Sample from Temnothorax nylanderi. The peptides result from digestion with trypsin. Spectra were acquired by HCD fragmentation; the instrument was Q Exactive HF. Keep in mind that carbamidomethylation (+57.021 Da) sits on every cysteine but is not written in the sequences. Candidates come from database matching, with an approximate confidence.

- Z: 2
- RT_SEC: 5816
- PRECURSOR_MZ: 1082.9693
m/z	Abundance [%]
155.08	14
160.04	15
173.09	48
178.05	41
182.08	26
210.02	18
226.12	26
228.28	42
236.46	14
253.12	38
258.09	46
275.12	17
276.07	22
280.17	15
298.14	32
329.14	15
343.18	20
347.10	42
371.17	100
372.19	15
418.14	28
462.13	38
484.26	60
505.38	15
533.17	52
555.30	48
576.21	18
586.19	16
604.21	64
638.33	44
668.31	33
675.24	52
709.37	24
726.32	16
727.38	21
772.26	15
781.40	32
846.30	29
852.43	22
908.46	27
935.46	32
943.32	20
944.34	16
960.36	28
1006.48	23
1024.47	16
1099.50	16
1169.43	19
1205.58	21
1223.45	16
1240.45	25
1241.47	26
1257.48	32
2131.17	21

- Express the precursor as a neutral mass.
  Multiplying (m/z − 1.00728) by 2 gives a neutral mass of 2163.924 Da.

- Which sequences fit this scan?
  DACDAAANGNPEAPCLLATAY
P(correct): 99%

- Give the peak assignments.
  182.08 (y1 +Y); 253.12 (y2 +A); 908.46 (y8); 1205.58 (y11 +PEA); 347.10 (b3 +DAC); 462.13 (b4 +D); 533.17 (b5 +A); 604.21 (b6 +A); 675.24 (b7 +A); 846.30 (b9 +NG); 960.36 (b10 +N); 1257.48 (b13 +PEA); 586.19 (b6-H2O); 772.26 (b8-NH3); 943.32 (b10-NH3); 1169.43 (b12-NH3); 1240.45 (b13-NH3); 576.21 (a6); 298.14 (int PEA); 371.17 (int PCL); 418.14 (int ACDA); 484.26 (int PCLL); 555.30 (int PCLLA); 668.31 (int PEAPCL); 1241.47 (b13-NH3 isotope)

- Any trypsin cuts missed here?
  The peptide contains none.

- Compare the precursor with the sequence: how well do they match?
  Theoretical m/z = 1082.9673, thus error = +1.8 ppm.

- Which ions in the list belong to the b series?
  b3, b4, b5, b6, b7, b9, b10 and b13.